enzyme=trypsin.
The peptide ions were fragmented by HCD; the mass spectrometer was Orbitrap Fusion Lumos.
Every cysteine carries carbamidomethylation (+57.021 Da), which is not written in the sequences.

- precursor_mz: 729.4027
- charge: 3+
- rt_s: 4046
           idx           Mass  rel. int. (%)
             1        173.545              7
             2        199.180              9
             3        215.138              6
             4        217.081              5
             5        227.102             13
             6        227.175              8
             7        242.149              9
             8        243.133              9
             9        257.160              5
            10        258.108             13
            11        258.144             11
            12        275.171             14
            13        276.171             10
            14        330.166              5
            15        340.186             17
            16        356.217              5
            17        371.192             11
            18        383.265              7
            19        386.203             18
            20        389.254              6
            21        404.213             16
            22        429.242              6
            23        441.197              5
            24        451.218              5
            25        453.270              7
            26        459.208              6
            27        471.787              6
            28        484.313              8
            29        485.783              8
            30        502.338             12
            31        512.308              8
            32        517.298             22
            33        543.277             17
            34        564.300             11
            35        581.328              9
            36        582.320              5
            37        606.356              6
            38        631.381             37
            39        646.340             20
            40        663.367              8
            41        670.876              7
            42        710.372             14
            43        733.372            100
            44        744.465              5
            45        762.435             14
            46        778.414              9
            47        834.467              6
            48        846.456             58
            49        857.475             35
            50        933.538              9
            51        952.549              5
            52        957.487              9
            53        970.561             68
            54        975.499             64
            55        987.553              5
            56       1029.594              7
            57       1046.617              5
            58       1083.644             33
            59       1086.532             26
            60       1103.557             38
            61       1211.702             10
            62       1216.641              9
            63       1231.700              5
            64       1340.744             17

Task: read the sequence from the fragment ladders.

At charge 3+, a precursor m/z of 729.4027 gives a neutral mass of 2185.186 Da.

y series | from C-terminus | start H2O + H+ (19.018):
y2 275.171: +256.153 = a gap, perhaps K + Q
y3 404.213: +129.042 = E
y4 517.298: +113.085 = L/I
y5 646.340: +129.042 = E
y6 733.372: +87.032 = S
y7 846.456: +113.084 = L/I
y8 975.499: +129.043 = E
y9 1103.557: +128.058 = Q
y10 1216.641: +113.084 = L/I
Interval from the last y ion to the full peptide (MH+): 969.55 = a gap of unknown composition

Reading from the N-terminal end, the b series starts at a proton (1.007):
b2 276.171: +275.164 = a gap, perhaps F + K
b3 389.254: +113.083 = L/I
b4 502.338: +113.084 = L/I
b5 631.381: +129.043 = E
b7 857.475: +226.094 = a gap, perhaps E + P
b8 970.561: +113.086 = L/I
b9 1083.644: +113.083 = L/I
b10 1211.702: +128.058 = Q
b11 1340.744: +129.042 = E

Together the steps give [gap 275.164]LLE[gap 226.094]LLQELSELE[gap 256.153], with each open stretch written as its mass. L stands for leucine or isoleucine, which have the same mass.

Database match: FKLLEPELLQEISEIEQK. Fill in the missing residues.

Gap 275.164 -> FK (275.163)
Gap 226.094 -> PE (226.095)
Gap 256.153 -> QK (256.154)
Its calculated mass is 2185.188 Da, and the precursor gives 2185.186.

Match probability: 0.99
Fragment ions: {"275.171": "y2+", "404.213": "y3+", "517.298": "y4+", "646.340": "y5+", "733.372": "y6+", "846.456": "y7+", "975.499": "y8+", "1103.557": "y9+", "1216.641": "y10+", "778.414": "y13++", "276.171": "b2+", "389.254": "b3+", "502.338": "b4+", "631.381": "b5+", "857.475": "b7+", "429.242": "b7++", "970.561": "b8+", "485.783": "b8++", "1083.644": "b9+", "1211.702": "b10+", "606.356": "b10++", "1340.744": "b11+", "670.876": "b11++", "257.160": "y2-H2O+", "258.144": "y2-NH3+", "386.203": "y3-H2O+", "957.487": "y8-H2O+", "1086.532": "y9-NH3+", "543.277": "y9-H2O++", "952.549": "b8-H2O+", "199.180": "LL-CO internal", "215.138": "LE-CO internal", "217.081": "SE internal", "227.102": "EP internal", "227.175": "LL internal", "242.149": "LQ internal", "243.133": "LE internal", "258.108": "QE internal", "330.166": "EIS internal", "340.186": "LEP internal", "356.217": "LLE internal", "371.192": "LQE internal", "453.270": "LLEP internal", "459.208": "EISE internal", "484.313": "KLLE internal", "581.328": "PELLQ internal", "710.372": "PELLQE internal"}